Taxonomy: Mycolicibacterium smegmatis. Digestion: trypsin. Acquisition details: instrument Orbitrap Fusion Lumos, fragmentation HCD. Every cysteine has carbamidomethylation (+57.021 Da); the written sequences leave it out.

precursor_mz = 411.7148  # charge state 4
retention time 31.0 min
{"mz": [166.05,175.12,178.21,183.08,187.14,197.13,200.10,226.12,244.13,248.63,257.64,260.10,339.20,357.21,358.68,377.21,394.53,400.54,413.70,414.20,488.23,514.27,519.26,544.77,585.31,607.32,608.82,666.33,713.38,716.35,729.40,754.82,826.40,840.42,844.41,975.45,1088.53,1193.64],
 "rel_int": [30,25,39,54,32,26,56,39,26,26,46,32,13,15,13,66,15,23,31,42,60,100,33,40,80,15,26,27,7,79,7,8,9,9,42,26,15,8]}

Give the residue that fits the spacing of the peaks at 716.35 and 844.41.
The separation is 128.06, consistent with glutamine (Q) at residue mass 128.06.

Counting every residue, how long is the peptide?
14 residues long.

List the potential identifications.
- AQIDKLMQMAHTTR [very high, 99%]

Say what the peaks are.
y4 514.27, y5 585.31, y6 716.35, y3 377.21, y8++ 488.23, b2 200.10, b2-NH3 183.08, y4++ 257.64, y7-NH3++ 414.20, y7 844.41, y9++ 544.77, int(MQ) 260.10, y7-H2O++ 413.70, y11++ 666.33, int(DK) 244.13, y8 975.45, y4-H2O++ 248.63, y10++ 608.82, y1 175.12, y9 1088.53, int(IDK) 357.21, y6++ 358.68, y7-H2O 826.40

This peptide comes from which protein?
Transcriptional regulator, CdaR, putative (MSMEG_4006, A0QZF4), residues 130 to 143 (shared; other genes: 1).

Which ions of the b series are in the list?
b2.

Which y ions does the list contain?
y1, y3, y4, y5, y6, y7, y8, y9, y10 and y11.

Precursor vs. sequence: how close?
m/z (calc) = 411.7144; error = +1.1 ppm.